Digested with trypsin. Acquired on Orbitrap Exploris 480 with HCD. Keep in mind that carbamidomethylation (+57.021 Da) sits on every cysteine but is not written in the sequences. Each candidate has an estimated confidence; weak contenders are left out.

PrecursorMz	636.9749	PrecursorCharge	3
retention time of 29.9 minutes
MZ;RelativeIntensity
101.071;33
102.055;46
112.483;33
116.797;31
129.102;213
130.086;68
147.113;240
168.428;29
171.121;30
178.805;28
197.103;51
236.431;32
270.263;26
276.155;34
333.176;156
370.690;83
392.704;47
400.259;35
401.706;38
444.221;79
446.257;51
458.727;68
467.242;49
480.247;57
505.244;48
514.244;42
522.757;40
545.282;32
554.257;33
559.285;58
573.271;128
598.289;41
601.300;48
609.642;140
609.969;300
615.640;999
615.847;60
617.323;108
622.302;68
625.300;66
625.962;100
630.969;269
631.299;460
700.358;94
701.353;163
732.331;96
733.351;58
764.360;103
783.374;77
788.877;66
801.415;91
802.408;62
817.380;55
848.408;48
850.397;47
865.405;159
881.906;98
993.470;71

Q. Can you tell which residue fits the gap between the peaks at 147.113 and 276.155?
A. Gap: 129.042 | Match: glutamate (E) | Residue mass: 129.043

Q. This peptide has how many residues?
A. Residue count: 17.

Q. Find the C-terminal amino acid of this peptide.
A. Lysine [K].

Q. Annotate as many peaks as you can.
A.
  615.640 prec-CH4SO+++
  631.299 prec-NH3+++
  630.969 prec-H2O+++
  147.113 y1
  129.102 y1-H2O
  701.353 b6
  865.405 y8
  333.176 y3
  573.271 b5
  617.323 y6
  764.360 y7
  881.906 b16++
  732.331 b13++
  700.358 y7-CH4SO
  801.415 y8-CH4SO
  444.221 b4
  993.470 y9
  458.727 b8++
  130.086 y1-NH3
  788.877 b14++
  802.408 b7
  733.351 y13++
  817.380 b15++
  446.257 y4
  197.103 b2-NH3
  848.408 y15++
  392.704 b7-H2O++
  102.055 imm E
  514.244 b9-NH3++
  522.757 b9++
  401.706 b7++
  276.155 y2
  101.071 imm Q
  554.257 y10++

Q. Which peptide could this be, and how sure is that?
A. GRTEEKTNQTM[Oxidation]GNIGEK
Confidence: 0.99
Other possibilities: -